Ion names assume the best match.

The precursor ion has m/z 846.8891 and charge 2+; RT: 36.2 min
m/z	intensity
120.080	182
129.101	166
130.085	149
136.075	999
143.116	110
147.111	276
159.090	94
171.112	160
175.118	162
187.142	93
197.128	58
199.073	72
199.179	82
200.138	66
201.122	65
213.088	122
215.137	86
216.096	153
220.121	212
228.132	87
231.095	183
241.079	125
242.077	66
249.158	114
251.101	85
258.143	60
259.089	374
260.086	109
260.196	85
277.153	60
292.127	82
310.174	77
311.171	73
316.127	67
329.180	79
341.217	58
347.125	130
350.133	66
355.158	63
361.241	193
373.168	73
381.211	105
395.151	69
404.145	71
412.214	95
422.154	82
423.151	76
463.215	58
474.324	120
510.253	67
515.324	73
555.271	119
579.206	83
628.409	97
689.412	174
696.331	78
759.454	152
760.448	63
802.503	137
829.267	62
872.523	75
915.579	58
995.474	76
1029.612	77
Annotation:
147.111 → y1+ +K
310.174 → y2+ +Y
381.211 → y3+ +A
510.253 → y4+ +E
696.331 → y5+ +W
995.474 → y8+ +GEL
259.089 → b2+ +EE
422.154 → b3+ +Y
129.101 → y1-H2O+
130.085 → y1-NH3+
241.079 → b2-H2O+
404.145 → b3-H2O+
231.095 → a2+
350.133 → internal YGE
463.215 → internal LYGE
136.075 → imm. Y
159.090 → imm. W
Best hit: EEYLYGELWEAYK
Est. probability: 99%
Chemical formula: C81H109N15O25 | Calculated mass: 1691.7719 Da | Intensity explained: 40% | Bonds covered: 8 of 12 | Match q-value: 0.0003 | Residues whose order the peaks leave open: L4-Y5, G6-L8

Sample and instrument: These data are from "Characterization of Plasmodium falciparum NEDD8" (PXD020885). Sample organism: Saccharomyces cerevisiae. Recorded for this sample: strain: BY4741; material: anti-HA immunoprecipitate of cell lysate; genotype: rub1 deletion expressing HA-tagged P. falciparum NEDD8; treatment: anti-HA immunoprecipitation; medium: YPD; extract: in-gel tryptic digest. Proteolysis: trypsin. Note that the data were acquired on Q Exactive HF with HCD fragmentation.